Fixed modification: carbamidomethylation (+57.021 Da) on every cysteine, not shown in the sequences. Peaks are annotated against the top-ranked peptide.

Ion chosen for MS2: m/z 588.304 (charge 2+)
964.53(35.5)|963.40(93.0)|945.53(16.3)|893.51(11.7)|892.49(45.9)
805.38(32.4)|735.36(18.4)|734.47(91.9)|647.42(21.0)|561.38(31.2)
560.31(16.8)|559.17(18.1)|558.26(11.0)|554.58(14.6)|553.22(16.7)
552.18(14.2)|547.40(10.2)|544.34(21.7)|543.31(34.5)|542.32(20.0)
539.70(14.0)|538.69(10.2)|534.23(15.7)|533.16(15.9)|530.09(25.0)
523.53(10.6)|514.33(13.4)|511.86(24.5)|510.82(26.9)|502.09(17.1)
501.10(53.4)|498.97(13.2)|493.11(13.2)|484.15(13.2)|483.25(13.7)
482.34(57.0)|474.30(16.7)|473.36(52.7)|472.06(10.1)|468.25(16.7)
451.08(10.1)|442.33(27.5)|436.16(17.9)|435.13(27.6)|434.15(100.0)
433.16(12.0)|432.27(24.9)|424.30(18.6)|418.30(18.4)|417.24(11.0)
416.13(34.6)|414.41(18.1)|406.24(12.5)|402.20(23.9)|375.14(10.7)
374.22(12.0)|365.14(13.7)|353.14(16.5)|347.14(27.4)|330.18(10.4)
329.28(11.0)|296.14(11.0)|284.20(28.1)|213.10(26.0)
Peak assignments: y10 (963.40); y7 (734.47); y10²⁺ (482.34); y9 (892.49); y10 iso1 (964.53); y8 (805.38); b3 (284.20); b5 (442.33); b2 (213.10); y6 (647.42); b5-H2O (424.30); y7 iso1 (735.36); y4 (418.30); b4-H2O (353.14); y5 (533.16); y9 iso1 (893.51)
Best candidate: VLASASNDGSVR
Assignment confidence: 99%
Modifications: none
Chemical formula: C47H82N16O19
Monoisotopic mass: 1174.5942 Da
Backbone bonds with an ion: 7 of 11
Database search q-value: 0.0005
From protein: U3 small nucleolar RNA-associated protein 13 C-terminal domain-containing protein (TCDM_02021, V5BSU7)
Taxon: Trypanosoma cruzi
Precursor neutral mass: 1174.593 Da
Residues the ladder does not order: V1-L2, G9-R12

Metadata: The material is from Trypanosoma cruzi Dm28c. Digestion of the proteins employed trypsin. The instrument was LTQ Orbitrap XL ETD. Low-resolution MS/MS; allow 0.5 m/z on fragment masses.